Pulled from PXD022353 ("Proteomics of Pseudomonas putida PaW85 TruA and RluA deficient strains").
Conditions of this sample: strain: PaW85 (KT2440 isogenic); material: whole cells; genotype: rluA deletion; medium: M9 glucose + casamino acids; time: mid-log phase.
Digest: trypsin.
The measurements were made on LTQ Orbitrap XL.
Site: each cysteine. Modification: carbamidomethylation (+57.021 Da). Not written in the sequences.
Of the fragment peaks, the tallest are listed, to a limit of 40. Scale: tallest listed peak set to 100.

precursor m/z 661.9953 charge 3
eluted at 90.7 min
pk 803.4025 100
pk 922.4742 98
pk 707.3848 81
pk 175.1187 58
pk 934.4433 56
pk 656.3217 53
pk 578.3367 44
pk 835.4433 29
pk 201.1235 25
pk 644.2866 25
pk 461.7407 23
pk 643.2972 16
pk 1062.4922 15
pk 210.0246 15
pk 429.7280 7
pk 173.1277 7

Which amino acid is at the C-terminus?
Arginine, written R.

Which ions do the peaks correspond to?
175.1187 y1 +R | 578.3367 y4 +FQK | 707.3848 y5 +E | 835.4433 y6 +Q | 922.4742 y7 +S | 461.7407 y7++ | 803.4025 b6 | 934.4433 b7 +M | 1062.4922 b8 +Q | 656.3217 p-NH3+++

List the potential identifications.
{"LQRFEEMQSQEFQKR": "99%"}

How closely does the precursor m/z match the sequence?
Calculated m/z: 661.9950; error: +0.4 ppm.

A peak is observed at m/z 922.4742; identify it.
For m/z 922.4742, the assignment is y7: the last 7 residues (SQEFQKR), charge 1+.